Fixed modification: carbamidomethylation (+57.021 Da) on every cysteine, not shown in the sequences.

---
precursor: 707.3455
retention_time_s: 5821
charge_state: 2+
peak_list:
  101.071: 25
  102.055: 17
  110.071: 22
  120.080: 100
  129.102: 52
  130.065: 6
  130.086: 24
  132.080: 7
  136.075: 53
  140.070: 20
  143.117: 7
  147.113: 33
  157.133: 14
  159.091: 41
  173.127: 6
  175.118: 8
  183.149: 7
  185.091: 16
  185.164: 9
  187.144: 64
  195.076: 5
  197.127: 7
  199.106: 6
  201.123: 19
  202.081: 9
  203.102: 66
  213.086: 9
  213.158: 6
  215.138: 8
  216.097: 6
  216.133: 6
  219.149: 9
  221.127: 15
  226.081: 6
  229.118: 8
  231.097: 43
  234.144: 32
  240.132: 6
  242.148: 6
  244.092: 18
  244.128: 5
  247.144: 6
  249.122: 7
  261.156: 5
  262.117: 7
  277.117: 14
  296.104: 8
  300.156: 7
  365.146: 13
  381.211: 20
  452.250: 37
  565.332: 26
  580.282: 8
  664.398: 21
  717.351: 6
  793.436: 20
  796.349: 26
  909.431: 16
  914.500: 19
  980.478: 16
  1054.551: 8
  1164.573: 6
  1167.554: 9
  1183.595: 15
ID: TEENFEVIAFSK, 0.99
PTMs: none; Molecular formula: C64H96N14O22; Calculated monoisotopic mass: 1412.6824 Da; Error: -4.2 ppm; Intensity explained: 55%; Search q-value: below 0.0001; Protein's organism: Mytilus edulis; Precursor neutral mass: 1412.676 Da
What each peak is: 147.113: y1 +K, 234.144: y2 +S, 381.211: y3 +F, 452.250: y4 +A, 565.332: y5 +I, 664.398: y6 +V, 793.436: y7 +E, 1054.551: y9 +NF, 1183.595: y10 +E, 231.097: b2 +TE, 129.102: y1-H2O, 130.086: y1-NH3, 216.133: y2-H2O, 213.086: b2-H2O, 203.102: a2, 185.164: int. VI-CO, 201.123: int. EV-CO, 213.158: int. VI, 216.097: int. EN-CO, 226.081: int. EN-H2O, 229.118: int. EV, 244.092: int. EN, 249.122: int. FE-CO, 262.117: int. NF, 277.117: int. FE, 102.055: imm(E), 120.080: imm(F)

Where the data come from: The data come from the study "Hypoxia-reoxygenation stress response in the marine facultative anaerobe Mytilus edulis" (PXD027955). The sample material stems from Mytilus edulis. Experimental condition: material: digestive gland mitochondria; extract: phosphoprotein enrichment; treatment: normoxic control. The proteins were cleaved with trypsin. Mass spectrometer used: Q Exactive.